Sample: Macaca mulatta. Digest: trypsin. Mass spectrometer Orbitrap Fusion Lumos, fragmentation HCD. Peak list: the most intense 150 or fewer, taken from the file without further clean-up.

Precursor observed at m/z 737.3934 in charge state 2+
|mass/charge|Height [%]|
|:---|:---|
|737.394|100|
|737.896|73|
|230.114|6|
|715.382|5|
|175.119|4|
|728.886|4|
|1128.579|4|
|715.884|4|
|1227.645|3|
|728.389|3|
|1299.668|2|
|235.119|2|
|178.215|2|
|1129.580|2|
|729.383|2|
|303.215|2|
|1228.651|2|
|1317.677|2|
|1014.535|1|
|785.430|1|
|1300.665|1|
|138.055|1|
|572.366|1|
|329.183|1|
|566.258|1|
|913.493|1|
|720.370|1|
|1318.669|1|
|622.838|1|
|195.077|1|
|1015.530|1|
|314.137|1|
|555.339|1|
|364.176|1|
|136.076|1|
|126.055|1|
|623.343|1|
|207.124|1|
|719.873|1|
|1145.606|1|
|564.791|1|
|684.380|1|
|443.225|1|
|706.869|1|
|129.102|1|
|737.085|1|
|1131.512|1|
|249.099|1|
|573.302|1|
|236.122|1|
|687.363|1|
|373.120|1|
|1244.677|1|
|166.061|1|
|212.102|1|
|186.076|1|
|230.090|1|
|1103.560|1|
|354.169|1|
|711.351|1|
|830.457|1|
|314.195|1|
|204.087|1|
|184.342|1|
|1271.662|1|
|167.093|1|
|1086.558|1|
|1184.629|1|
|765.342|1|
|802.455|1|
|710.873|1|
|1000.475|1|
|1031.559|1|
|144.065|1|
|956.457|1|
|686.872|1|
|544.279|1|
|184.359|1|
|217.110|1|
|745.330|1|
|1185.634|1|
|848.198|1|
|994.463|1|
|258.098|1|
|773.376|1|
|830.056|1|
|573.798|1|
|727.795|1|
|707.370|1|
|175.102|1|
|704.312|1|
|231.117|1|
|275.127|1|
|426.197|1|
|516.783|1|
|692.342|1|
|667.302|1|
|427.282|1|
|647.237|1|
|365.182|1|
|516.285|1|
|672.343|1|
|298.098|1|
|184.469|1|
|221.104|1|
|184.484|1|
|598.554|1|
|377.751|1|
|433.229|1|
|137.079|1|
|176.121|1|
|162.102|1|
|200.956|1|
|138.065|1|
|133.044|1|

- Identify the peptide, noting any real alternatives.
  TQVNTQTEQLRR
Confidence in the match: 0.99

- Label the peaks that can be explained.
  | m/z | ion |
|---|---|
| 175.12 | y1 |
| 572.37 | y4 |
| 802.46 | y6 |
| 1031.56 | y8 |
| 516.29 | y8^2 |
| 1145.61 | y9 |
| 573.30 | y9^2 |
| 1244.68 | y10 |
| 622.84 | y10^2 |
| 686.87 | y11^2 |
| 230.11 | b2 |
| 329.18 | b3 |
| 443.23 | b4 |
| 544.28 | b5 |
| 672.34 | b6 |
| 773.38 | b7 |
| 1299.67 | b11 |
| 314.20 | y2-NH3 |
| 427.28 | y3-NH3 |
| 555.34 | y4-NH3 |
| 684.38 | y5-NH3 |
| 785.43 | y6-NH3 |
| 913.49 | y7-NH3 |
| 1014.54 | y8-NH3 |
| 1128.58 | y9-NH3 |
| 564.79 | y9-NH3^2 |
| 1227.65 | y10-NH3 |
| 212.10 | b2-H2O |
| 426.20 | b4-NH3 |
| 728.39 | precursor-H2O^2 |
| 728.89 | precursor-NH3^2 |
| 737.39 | precursor^2 |
| 176.12 | y1 isotope |
| 231.12 | b2 isotope |
| 516.78 | y8^2 isotope |
| 623.34 | y10^2 isotope |
| 729.38 | precursor-NH3^2 isotope |
| 737.90 | precursor^2 isotope |
| 1015.53 | y8-NH3 isotope |
| 1129.58 | y9-NH3 isotope |
| 1228.65 | y10-NH3 isotope |
| 1300.67 | b11 isotope |